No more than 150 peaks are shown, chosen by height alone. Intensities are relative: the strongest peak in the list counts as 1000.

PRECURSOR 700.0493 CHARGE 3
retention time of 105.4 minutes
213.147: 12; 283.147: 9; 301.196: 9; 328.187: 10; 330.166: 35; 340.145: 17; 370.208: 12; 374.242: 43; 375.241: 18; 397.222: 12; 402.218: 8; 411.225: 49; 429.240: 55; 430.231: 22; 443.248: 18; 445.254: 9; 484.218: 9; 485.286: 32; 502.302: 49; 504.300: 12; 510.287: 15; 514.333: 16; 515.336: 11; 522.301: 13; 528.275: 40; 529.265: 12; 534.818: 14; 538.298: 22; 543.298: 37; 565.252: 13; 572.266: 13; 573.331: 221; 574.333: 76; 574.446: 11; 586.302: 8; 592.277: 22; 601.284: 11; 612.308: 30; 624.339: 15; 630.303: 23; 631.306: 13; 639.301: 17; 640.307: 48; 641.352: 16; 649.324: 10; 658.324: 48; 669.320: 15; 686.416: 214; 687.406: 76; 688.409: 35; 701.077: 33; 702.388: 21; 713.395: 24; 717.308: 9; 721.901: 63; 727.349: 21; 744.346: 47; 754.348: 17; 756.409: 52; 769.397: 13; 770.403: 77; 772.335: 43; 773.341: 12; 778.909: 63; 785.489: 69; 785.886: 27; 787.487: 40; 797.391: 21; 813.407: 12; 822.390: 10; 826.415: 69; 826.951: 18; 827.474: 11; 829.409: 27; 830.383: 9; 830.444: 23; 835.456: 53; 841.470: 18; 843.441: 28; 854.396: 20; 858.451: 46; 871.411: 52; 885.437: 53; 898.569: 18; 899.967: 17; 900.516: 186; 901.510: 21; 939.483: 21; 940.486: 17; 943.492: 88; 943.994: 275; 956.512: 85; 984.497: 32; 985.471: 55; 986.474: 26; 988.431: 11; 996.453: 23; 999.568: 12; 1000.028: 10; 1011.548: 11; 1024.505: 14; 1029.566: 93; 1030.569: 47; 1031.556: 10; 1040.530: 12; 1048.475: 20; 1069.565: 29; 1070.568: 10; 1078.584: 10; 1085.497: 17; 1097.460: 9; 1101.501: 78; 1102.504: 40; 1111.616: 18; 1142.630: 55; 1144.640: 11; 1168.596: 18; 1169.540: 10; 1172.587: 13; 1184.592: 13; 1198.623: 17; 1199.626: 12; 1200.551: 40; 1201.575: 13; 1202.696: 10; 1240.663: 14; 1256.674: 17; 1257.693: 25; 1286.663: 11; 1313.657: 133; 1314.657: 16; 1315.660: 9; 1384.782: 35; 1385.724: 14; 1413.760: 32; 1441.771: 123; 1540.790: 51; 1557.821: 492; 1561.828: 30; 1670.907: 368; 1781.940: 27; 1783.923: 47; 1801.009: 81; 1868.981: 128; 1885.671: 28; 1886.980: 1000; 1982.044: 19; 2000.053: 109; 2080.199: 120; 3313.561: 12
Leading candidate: VISELN[+0.9840]GKNIEDVIAQGIGK [50%] / VISELNGKN[+0.9840]IEDVIAQGIGK [45%]
Marked peaks, taking the likeliest candidate:
| m/z | ion |
|---|---|
| 374.242 | y4 |
| 502.302 | y5 |
| 573.331 | y6 |
| 686.416 | y7 |
| 785.489 | y8 |
| 900.516 | y9 |
| 1029.566 | y10 |
| 1142.630 | y11 |
| 1256.674 | y12 |
| 1384.782 | y13 |
| 1441.771 | y14 |
| 778.909 | y15^2 |
| 835.456 | y16^2 |
| 899.967 | y17^2 |
| 943.492 | y18^2 |
| 1000.028 | y19^2 |
| 429.240 | b4 |
| 956.512 | b9 |
| 1198.623 | b11 |
| 1313.657 | b12 |
| 1781.940 | b17 |
| 1011.548 | y10-18 |
| 770.403 | y15-17^2 |
| 826.951 | y16-17^2 |
| 1868.981 | y18-17 |
| 1982.044 | y19-17 |
| 411.225 | b4-18 |
| 640.307 | b6-17 |
| 939.483 | b9-17 |
| 328.187 | internal-DVI |
| 330.166 | internal-ISE |
| 370.208 | internal-IAQG |
| 443.248 | internal-ISEL |
| 574.333 | y6 isotope |
| 940.486 | b9-17 isotope |
| 1030.569 | y10 isotope |
| 1199.626 | b11 isotope |
| 1314.657 | b12 isotope |
| 1315.660 | b12 2nd isotope |

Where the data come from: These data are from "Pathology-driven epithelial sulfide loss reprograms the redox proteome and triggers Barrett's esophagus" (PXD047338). In terms of species, the sample is from Homo sapiens. Recorded for this sample: material: esophageal biopsy. The sample was digested using trypsin. Instrument | timsTOF Pro 2.